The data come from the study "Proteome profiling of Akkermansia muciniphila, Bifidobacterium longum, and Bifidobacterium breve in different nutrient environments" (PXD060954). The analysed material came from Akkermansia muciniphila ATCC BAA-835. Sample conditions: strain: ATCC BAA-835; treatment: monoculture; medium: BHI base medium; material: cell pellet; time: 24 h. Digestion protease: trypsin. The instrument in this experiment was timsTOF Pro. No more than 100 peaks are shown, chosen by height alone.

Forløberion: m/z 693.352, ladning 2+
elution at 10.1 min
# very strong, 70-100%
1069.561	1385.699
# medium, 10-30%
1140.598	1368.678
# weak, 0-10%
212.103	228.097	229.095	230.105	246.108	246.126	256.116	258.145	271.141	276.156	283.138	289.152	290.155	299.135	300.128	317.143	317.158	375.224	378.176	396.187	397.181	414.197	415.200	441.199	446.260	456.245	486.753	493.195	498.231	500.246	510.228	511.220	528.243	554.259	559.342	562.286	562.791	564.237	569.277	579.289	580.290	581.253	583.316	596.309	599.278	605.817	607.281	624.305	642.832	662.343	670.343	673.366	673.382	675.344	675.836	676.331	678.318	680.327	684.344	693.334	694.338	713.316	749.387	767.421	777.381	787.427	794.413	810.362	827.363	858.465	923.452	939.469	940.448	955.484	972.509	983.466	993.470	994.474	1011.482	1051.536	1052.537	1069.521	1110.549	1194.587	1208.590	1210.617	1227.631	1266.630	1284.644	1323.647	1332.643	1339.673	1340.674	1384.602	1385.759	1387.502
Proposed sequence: TGSAPNANNIAVEK
Est. probability: 0.99
Mods: none; Formula: C57H96N18O22; Protein match: 4Fe-4S ferredoxin iron-sulfur binding domain protein (Amuc_0984, B2UQS8); Protein positions: 138-151; Observed mass: 1384.689 Da; Stretches of unproven order: E13-K14
What each peak is: 212.103 is int(PN); 228.097 is b3-H2O; 246.108 is b3; 258.145 is y2-H2O; 276.156 is y2; 283.138 is int(APN); 289.152 is a4; 299.135 is b4-H2O; 300.128 is int(NAN); 317.143 is b4; 375.224 is y3; 396.187 is b5-H2O; 397.181 is int(PNAN); 414.197 is b5; 446.260 is y4; 486.753 is y9(2+); 500.246 is a6; 510.228 is b6-H2O; 511.220 is b6-NH3; 528.243 is b6; 559.342 is y5; 562.286 is y11-NH3(2+); 599.278 is b7; 624.305 is int(PNANNI); 642.832 is y13(2+); 673.382 is y6; 684.344 is prec-H2O(2+); 713.316 is b8; 787.427 is y7; 827.363 is b9; 858.465 is y8; 940.448 is b10; 955.484 is y9-NH3; 972.509 is y9; 993.470 is b11-H2O; 994.474 is b11-H2O M+1; 1011.482 is b11; 1069.561 is y10; 1110.549 is b12; 1140.598 is y11; 1210.617 is y12-NH3; 1227.631 is y12; 1266.630 is y13-H2O; 1284.644 is y13; 1385.699 is prec